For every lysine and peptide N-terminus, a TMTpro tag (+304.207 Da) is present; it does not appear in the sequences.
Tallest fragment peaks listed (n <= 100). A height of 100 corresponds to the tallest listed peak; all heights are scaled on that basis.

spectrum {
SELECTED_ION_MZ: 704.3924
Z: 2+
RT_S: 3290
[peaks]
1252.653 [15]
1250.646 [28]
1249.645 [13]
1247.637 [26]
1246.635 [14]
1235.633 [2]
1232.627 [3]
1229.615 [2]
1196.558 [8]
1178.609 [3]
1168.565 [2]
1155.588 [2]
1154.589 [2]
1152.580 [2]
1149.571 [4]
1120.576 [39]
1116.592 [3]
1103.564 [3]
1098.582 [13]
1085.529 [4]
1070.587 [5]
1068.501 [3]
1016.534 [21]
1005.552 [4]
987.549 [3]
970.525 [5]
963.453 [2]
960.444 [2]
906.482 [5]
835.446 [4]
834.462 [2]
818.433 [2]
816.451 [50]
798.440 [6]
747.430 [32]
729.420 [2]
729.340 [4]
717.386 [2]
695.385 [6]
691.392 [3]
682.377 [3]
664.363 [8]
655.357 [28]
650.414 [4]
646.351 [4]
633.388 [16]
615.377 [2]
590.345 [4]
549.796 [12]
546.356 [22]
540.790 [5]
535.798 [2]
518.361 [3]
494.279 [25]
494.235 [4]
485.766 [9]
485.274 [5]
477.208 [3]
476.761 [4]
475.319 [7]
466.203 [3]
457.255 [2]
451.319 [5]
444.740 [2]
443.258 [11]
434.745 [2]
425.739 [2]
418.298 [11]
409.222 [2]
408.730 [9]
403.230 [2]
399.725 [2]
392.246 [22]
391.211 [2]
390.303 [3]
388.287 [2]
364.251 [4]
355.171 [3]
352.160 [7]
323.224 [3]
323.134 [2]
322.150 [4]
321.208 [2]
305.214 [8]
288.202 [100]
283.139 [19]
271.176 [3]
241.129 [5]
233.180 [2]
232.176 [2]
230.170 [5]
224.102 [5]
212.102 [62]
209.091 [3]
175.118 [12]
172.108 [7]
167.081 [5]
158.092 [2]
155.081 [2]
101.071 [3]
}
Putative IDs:
#1 SPTTGSAVDIR, 0.99
Modifications: only the fixed ones
Formula: C53[13C]7H103N15[15N]2O21
Mass error: +0.9 ppm
Intensity explained: 29%
Bonds covered: 8 of 10
Residues the ladder does not order: P2-T3, G5-S6
Peaks accounted for:
mz,ion
175.118,y1
288.202,y2
403.230,y3
717.386,y7
818.433,y8
1016.534,y10
392.246,b1
590.345,b3
691.392,b4
835.446,b6
906.482,b7
1005.552,b8
1120.576,b9
158.092,y1-NH3
271.176,y2-NH3
485.274,y4-NH3
987.549,b8-H2O
364.251,a1
695.385,precursor-H2O++
305.214,whole tag

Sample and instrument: Conditions of this sample: fraction: 1. The peptides come from proteins digested with trypsin. Fragmented using HCD.